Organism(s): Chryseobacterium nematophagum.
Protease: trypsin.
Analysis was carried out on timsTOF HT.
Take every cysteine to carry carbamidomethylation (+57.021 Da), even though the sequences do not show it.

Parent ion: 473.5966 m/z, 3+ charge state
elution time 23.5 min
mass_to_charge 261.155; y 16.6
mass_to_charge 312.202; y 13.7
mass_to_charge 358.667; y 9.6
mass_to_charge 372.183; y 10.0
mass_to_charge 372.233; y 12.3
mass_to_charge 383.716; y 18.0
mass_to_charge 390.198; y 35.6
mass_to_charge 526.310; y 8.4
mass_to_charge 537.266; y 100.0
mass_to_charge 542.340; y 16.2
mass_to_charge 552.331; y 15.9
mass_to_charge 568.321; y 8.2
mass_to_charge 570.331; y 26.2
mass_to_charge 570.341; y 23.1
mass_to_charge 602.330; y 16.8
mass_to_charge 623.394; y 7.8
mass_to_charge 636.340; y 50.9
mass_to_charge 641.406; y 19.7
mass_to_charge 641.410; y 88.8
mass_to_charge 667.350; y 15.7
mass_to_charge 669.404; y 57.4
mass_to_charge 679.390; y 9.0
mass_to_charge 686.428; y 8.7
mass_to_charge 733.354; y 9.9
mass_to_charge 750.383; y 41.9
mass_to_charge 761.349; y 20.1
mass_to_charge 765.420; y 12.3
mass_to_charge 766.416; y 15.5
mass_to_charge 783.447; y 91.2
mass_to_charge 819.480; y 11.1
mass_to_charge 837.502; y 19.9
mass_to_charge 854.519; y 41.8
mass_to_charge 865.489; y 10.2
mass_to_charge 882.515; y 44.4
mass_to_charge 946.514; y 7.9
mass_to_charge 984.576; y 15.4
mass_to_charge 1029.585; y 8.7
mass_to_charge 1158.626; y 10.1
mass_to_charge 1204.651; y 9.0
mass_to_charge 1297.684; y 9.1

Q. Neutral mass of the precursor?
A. Taking the proton mass 1.00728 off the m/z and then multiplying by 3 gives 1417.768 Da.

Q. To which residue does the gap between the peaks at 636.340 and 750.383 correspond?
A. The gap amounts to 114.043; the matching residue is asparagine (N) at residue mass 114.043.

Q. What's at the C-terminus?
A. Lysine, K.

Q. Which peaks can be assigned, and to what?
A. y2 = 261.155; y3-H2O = 372.183; b3 = 372.233; b7-NH3 2+ = 383.716; y3 = 390.198; y4 = 537.266; a5 = 542.340; b5-H2O = 552.331; b5 = 570.331; y10 2+ = 602.330; y5 = 636.340; a6 = 641.410; b6 = 669.404; y6-NH3 = 733.354; y6 = 750.383; b7-NH3 = 766.416; b7 = 783.447; a8 = 854.519; b8-NH3 = 865.489; b8 = 882.515; b9 = 1029.585; b10 = 1158.626

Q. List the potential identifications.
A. SKRPTVNVFENK, near certain, 99%

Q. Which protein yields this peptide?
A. T9SS C-terminal target domain-containing protein (D1632_11050, A0A3M7LD22), residues 29 to 40 (shared; other genes: 1).

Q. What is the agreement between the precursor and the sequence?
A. The deviation from the calculated m/z of 473.5965 is +0.1 ppm.

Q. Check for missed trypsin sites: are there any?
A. Missed cleavages: 1; C-terminal to K2.